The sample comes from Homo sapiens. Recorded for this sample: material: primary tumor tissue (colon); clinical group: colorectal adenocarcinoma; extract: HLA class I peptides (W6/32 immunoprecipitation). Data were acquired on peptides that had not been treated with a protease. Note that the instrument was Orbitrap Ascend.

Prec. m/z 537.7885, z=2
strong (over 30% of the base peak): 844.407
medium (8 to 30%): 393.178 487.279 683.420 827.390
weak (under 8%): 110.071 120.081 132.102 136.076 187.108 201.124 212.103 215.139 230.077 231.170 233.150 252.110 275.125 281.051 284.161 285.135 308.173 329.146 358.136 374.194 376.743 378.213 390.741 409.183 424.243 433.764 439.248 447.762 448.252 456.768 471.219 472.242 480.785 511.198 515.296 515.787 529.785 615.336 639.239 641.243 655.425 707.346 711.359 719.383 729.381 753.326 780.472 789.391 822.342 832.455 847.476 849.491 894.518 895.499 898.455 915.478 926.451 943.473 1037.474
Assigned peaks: 110.071: H immonium, 132.102: y1, 230.077: internal-ND, 231.170: y2, 275.125: b2, 308.173: b5++, 329.146: internal-NDV, 358.136: internal-QND, 374.194: b3, 471.219: internal-LQND, 472.242: b8++, 487.279: b4, 615.336: b5, 729.381: b6, 844.407: b7, 915.478: a8, 926.451: b8-NH3, 943.473: b8
Proposed sequence: HHVLQNDVL (99%)
PTMs: none | Calculated mass: 1073.5618 Da | Error: +0.6 ppm | Bond coverage: 7 of 8 | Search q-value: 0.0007 | Protein's organism: Homo sapiens | Measured neutral mass: 1073.562 Da